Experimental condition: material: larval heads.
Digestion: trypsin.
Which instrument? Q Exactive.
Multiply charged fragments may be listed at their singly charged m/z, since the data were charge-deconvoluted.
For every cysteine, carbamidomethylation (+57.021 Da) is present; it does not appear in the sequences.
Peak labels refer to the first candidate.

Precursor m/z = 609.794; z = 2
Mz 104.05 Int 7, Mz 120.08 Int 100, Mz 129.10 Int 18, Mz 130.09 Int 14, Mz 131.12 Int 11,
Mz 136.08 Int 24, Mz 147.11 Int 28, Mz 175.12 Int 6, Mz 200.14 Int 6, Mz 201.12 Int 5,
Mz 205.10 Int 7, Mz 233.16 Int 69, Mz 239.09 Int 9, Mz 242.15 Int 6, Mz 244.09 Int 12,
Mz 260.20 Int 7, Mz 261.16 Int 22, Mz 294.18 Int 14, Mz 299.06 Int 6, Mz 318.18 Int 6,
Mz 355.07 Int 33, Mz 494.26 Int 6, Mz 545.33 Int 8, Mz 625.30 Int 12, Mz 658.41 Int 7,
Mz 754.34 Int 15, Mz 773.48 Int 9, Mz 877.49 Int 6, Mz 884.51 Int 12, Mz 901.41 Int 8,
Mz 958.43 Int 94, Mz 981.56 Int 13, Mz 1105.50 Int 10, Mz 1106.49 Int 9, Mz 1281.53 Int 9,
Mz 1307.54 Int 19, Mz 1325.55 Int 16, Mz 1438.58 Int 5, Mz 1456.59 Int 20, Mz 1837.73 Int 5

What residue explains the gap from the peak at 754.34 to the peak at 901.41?
A gap of 147.07 fits phenylalanine (F), residue mass 147.07.

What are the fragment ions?
147.11 y(1) +K, 294.18 y(2) +F, 494.26 y(4) +AE, 625.30 y(5) +M, 754.34 y(6) +E, 901.41 y(7) +F, 958.43 y(8) +G, 1105.50 y(9) +F, 261.16 b(2) +LF, 318.18 b(3) +G, 129.10 y(1)-18, 130.09 y(1)-17, 233.16 a(2), 205.10 FG internal, 104.05 immonium M, 120.08 immonium F

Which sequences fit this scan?
  LFGFEMAEFK (high)